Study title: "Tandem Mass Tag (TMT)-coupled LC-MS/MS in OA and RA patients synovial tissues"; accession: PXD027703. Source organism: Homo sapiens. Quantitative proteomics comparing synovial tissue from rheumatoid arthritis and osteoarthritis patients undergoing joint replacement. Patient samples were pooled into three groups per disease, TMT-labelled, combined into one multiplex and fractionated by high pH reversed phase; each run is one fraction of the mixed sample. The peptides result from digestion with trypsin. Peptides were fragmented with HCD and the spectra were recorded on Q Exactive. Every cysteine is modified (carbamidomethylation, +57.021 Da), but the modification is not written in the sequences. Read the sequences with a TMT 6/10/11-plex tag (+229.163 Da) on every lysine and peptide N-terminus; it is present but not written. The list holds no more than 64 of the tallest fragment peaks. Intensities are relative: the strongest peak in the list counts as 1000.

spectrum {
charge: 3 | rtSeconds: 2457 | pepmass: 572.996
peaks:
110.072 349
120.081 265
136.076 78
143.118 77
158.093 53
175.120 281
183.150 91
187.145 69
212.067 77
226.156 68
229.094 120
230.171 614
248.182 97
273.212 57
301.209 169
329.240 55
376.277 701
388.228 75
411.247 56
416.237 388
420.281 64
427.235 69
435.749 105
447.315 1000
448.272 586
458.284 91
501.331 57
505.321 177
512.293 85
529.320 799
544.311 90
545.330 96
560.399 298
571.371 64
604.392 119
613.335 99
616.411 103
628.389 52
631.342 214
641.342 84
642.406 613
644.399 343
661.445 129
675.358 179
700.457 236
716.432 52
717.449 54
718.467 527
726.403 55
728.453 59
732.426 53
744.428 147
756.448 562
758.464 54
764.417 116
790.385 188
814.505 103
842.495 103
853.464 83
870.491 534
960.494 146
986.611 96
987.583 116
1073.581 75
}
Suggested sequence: AFPVLGIDYTHVR
Confidence: 99%
Chemical formula: C78[13C]4H126N19[15N]O20
Intensity explained: 30%
Measured neutral mass: 1715.966 Da
Assigned peaks:
ion	m/z
cleaved tag	230.171
b2	448.272
imm(H)	110.072
b4	644.399
y1	175.120
imm(F)	120.081
y6	790.385
y5	675.358
b1	301.209
y8	960.494
b6	814.505
b3	545.330
y4	512.293
imm(Y)	136.076
y9	1073.581
a2	420.281
a1	273.212
y3	411.247
y1-NH3	158.093